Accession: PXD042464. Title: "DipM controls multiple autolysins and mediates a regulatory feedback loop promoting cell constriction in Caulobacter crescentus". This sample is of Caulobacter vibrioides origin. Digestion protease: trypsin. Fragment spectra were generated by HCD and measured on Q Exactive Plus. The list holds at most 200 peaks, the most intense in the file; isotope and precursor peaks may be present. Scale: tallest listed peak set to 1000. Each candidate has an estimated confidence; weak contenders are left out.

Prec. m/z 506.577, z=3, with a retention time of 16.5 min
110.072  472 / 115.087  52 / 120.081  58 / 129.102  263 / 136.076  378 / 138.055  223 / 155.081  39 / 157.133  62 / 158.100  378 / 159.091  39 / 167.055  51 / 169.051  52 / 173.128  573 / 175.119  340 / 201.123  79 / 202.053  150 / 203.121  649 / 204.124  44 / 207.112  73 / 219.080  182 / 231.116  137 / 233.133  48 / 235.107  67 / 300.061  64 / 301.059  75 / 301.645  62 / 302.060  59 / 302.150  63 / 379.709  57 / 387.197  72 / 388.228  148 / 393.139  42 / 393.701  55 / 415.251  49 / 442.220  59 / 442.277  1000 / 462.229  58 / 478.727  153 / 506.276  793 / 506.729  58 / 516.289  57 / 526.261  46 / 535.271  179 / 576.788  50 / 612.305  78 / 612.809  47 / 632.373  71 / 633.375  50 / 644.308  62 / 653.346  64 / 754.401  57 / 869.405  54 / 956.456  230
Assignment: MVAM[Oxidation]LSDTHQAAAR
P(correct): 99%
Also possible: none found
Elemental formula: C61H104N20O21S2; Monoisotopic mass: 1516.7126 Da; Share of listed intensity explained: 35%; Taxon: Caulobacter vibrioides
Interpreted peaks: 203.121 -> a2, 110.072 -> imm H, 175.119 -> y1, 956.456 -> y9, 535.271 -> y10++, 478.727 -> y9++, 388.228 -> y4, 231.116 -> b2, 612.305 -> y12-CH4SO++, 653.346 -> y6, 302.150 -> b3, 644.308 -> y12++, 516.289 -> y5, 754.401 -> y7, 869.405 -> y8, 612.809 -> y12-CH4SO++ isotope, 526.261 -> y10-H2O++, 204.124 -> a2 isotope